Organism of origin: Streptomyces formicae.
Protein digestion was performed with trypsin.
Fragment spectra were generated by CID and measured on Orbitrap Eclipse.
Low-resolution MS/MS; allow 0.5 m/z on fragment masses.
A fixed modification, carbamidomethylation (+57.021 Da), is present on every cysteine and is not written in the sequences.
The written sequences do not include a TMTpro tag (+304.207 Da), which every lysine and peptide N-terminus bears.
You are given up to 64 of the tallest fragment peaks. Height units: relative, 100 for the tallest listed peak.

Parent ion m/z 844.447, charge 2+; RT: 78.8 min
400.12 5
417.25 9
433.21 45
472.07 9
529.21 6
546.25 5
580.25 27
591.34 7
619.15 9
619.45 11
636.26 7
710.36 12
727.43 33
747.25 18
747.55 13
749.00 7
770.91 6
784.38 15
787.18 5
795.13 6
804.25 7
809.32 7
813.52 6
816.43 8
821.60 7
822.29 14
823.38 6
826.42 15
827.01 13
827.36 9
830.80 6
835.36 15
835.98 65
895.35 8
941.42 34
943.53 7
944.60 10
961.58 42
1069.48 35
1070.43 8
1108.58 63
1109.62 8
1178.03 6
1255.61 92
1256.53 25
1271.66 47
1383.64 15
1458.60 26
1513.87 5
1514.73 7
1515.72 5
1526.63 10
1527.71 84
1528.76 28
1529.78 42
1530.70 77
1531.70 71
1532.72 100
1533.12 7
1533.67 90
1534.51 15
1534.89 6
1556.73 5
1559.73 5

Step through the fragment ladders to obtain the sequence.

Precursor at m/z 844.447 and 2+, hence neutral mass 1686.879 Da.

The y-ion series, read from the C-terminus, with a start of 19.018 (water plus a proton):
y? 417.25: +398.23 = an open gap
y? 580.25: +163.00 = Y
y? 727.43: +147.18 = F
y? 941.42: +213.99 = perhaps D + V, or L/I + T (order unknown)
y? 1069.48: +128.06 = Q
y? 1255.61: +186.13 = W
Between the last y ion and the whole peptide (MH+): 432.28 = Q with the terminal +304.21

b series (read from the N-terminus; start 1.007, a proton):
b1 433.21: +432.20 = Q with the terminal +304.21
b3 747.25: +314.04 = perhaps Q + W (order unknown)
b5 961.58: +214.33 = perhaps D + V, or L/I + T (order unknown)
b6 1108.58: +147.00 = F
b7 1271.66: +163.08 = Y
b9 1513.87: +242.21 = perhaps E + L/I, or N + Q (order unknown)
The last b ion falls 156.01 short of MH+ minus water, which corresponds to R

That gives QWQ[gap 214.33]FY[gap 242.21]R; these steps do not settle the rest.

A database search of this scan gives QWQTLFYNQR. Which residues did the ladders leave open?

214.33 = TL (calculated 214.132)
242.21 = NQ (calculated 242.102)
Total: 1686.880 Da calculated, 1686.879 Da from the precursor.

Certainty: high
Fragment assignments: [(400.12, "y3-NH3"), (417.25, "y3"), (433.21, "b1"), (580.25, "y4"), (591.34, "a2"), (619.15, "b2 or y9-H2O^2"), (710.36, "y5-NH3"), (727.43, "y5"), (747.25, "b3"), (835.36, "precursor-H2O^2"), (941.42, "y7"), (943.53, "b5-H2O"), (961.58, "b5"), (1069.48, "y8"), (1070.43, "y8 M+1"), (1108.58, "b6"), (1109.62, "b6 M+1"), (1255.61, "y9"), (1256.53, "y9 M+1"), (1271.66, "b7"), (1513.87, "b9")]